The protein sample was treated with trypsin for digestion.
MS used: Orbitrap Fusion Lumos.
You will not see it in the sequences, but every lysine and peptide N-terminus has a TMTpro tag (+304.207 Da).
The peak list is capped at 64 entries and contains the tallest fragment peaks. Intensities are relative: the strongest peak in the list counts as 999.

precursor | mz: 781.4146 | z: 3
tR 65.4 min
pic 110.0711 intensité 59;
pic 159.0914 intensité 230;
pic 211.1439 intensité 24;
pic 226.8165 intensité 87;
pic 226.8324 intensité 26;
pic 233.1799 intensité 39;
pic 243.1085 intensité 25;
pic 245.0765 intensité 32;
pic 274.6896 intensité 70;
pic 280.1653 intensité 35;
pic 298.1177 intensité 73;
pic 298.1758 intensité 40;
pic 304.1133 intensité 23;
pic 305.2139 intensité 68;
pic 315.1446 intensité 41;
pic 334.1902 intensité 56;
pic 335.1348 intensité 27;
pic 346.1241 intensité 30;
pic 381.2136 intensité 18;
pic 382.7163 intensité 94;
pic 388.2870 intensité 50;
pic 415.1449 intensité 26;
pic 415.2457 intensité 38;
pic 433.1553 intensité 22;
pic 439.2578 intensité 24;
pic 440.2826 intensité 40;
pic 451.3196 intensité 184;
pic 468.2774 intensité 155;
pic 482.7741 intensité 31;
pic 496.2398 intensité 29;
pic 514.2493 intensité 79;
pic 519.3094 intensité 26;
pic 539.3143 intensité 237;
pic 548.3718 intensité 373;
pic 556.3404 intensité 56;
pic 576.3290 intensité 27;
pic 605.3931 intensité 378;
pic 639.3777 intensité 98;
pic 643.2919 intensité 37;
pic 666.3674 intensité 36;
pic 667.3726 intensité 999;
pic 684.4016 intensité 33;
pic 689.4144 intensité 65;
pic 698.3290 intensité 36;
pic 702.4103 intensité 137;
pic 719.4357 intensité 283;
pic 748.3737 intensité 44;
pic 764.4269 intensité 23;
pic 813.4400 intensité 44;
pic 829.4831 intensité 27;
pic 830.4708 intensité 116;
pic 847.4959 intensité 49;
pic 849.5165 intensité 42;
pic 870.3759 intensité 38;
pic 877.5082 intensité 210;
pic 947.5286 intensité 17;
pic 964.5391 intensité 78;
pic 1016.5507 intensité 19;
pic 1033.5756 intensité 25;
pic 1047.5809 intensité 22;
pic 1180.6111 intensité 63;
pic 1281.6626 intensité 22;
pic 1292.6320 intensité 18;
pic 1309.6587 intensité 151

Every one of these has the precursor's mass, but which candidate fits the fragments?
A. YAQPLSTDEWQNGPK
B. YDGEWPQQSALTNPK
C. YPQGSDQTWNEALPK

Answer A: YAQPLSTDEWQNGPK. Matched b and y ions: 15 for A, 4 for B and 4 for C.

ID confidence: 99%
Annotation: b3 (667.37) | y3 (605.39) | y2 (548.37) | y4 (719.44) | b2 (539.31) | W immonium (159.09) | b5 (877.51) | y1 (451.32) | b1 (468.28) | b9 (1309.66) | y4-NH3 (702.41) | y5-NH3 (830.47) | a3 (639.38) | int(PLSTD) (514.25) | b6 (964.54) | y2^2 (274.69) | cleaved tag (305.21) | b8 (1180.61) | y5 (847.50) | a5 (849.52) | int(WQ) (315.14) | a1 (440.28) | int(PLS) (298.18) | int(PLSTDE) (643.29) | int(PLS-H2O) (280.17) | int(DE) (245.08) | int(TDE) (346.12) | int(QN) (243.11) | y6 (1033.58) | int(PL) (211.14) | b4 (764.43) | int(STD) (304.11) | a9 (1281.66) | b7-H2O (1047.58) | int(STDE) (433.16) | y6-NH3 (1016.55) | b9-NH3 (1292.63)